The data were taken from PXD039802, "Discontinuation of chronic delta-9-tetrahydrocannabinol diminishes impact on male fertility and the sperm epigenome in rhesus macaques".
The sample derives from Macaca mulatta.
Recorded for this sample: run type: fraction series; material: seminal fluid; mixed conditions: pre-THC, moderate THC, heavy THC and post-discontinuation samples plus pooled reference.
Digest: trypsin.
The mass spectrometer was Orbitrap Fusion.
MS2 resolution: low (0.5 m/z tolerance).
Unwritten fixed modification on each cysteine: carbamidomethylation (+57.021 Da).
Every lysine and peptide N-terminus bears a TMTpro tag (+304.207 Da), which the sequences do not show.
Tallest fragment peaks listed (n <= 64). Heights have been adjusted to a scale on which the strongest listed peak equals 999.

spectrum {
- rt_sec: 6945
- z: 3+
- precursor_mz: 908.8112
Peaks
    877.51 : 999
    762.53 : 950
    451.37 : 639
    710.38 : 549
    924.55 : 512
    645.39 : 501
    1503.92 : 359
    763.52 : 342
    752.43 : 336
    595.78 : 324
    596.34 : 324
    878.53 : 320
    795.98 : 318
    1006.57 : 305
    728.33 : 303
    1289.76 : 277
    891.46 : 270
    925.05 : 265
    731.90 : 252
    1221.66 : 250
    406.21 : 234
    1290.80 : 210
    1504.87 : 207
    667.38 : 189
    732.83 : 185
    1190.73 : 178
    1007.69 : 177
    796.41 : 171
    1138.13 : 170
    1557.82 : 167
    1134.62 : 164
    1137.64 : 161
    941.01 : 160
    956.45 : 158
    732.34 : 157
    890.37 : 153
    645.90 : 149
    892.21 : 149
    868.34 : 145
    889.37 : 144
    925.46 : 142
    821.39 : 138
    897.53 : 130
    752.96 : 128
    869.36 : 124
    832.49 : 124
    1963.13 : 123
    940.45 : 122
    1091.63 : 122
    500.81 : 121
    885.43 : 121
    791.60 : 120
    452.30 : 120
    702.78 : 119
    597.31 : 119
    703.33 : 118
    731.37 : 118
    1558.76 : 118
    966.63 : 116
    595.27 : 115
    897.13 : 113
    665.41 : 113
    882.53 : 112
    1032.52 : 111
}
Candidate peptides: {"TPEVTCVVVDVSQEDPDVK": "99%"}
Molecular formula: C105[13C]14H196N24[15N]4O41S | Monoisotopic mass: 2723.4185 Da | Intensity explained: 56% | Bonds covered: 14 of 18 | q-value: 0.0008 | Neutral mass: 2723.412 Da
Assignments: 877.51 [y5]; 762.53 [y4]; 451.37 [y1]; 924.55 [b14 2+]; 645.39 [b9 2+]; 1503.92 [b11]; 763.52 [y4 iso1]; 752.43 [b11 2+]; 878.53 [y5 iso1]; 795.98 [b12 2+]; 1006.57 [y6]; 1289.76 [b9]; 1221.66 [y8]; 406.21 [b1]; 1290.80 [b9 iso1]; 1504.87 [b11 iso1]; 1190.73 [b8]; 1007.69 [y6 iso1]; 1134.62 [y7]; 1137.64 [b18 2+]; 832.49 [b5]; 1963.13 [b15]; 1091.63 [b7]; 452.30 [y1 iso1]; 702.78 [b10 2+]; 731.37 [b4]; 665.41 [y3]